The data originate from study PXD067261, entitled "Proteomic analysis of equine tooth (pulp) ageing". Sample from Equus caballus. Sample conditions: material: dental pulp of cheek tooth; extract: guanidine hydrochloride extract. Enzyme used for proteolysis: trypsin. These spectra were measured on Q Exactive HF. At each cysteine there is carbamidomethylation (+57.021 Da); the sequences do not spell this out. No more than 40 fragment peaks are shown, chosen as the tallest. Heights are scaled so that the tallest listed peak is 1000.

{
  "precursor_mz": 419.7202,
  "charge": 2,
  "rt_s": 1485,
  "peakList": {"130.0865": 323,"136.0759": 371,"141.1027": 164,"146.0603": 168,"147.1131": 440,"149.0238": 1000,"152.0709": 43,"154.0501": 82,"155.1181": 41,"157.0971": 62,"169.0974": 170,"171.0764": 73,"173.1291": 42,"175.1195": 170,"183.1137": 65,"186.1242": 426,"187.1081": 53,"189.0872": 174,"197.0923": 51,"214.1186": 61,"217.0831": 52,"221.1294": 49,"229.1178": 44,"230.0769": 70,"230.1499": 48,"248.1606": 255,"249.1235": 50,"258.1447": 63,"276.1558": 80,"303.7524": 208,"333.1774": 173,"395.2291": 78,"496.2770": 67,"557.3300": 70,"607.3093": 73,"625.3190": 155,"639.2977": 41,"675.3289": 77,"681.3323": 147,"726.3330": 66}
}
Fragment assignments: y1-NH3 at 130.0865 | y1 at 147.1131 | a2 at 186.1242 | b2-NH3 at 197.0923 | b2 at 214.1186 | y2-H2O at 230.1499 | y2 at 248.1606 | y3 at 395.2291 | y4 at 496.2770 | y5-H2O at 607.3093 | y5 at 625.3190
Best match: NVETFTK
Posterior probability: 0.99
Modified residues: none
Chemical formula: C37H59N9O13
Theoretical neutral mass: 837.4232 Da
Precursor error: +3.1 ppm
Bond coverage: 5 of 6
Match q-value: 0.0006
Measured neutral mass: 837.426 Da
Order taken from the database: N1-V2